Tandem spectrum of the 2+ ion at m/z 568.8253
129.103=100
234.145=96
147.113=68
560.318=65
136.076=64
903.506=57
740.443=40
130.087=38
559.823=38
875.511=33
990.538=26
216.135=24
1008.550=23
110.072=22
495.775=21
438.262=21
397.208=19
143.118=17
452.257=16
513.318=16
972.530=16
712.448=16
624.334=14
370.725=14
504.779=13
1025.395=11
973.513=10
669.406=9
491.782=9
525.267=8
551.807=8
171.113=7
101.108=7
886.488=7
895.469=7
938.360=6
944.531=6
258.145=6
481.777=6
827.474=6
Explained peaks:
m/z 147.113: y1 +K
m/z 234.145: y2 +S
m/z 397.208: y3 +Y
m/z 525.267: y5 +GA
m/z 624.334: y6 +V
m/z 895.469: y8 +RD
m/z 1008.550: y9 +L
m/z 504.779: y9^2
m/z 513.318: b4
m/z 669.406: b6 +VG
m/z 740.443: b7 +A
m/z 370.725: b7^2
m/z 903.506: b8 +Y
m/z 452.257: b8^2
m/z 990.538: b9 +S
m/z 495.775: b9^2
m/z 129.103: y1-H2O
m/z 130.087: y1-NH3
m/z 216.135: y2-H2O
m/z 886.488: b8-NH3
m/z 972.530: b9-H2O
m/z 973.513: b9-NH3
m/z 101.108: a1
m/z 712.448: a7
m/z 875.511: a8
m/z 559.823: p-H2O^2
m/z 560.318: p-NH3^2
m/z 136.076: immonium Y
Ranking:
  KLRDVGAYSK [99%]
Modifications: none
Elemental formula: C50H85N15O15
Error: +1.0 ppm
Matched intensity: 87%
Precursor neutral mass: 1135.636 Da
Stretches of unproven order: R3-D4

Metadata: The biological source of the sample is Homo sapiens. Fragmentation mode: HCD.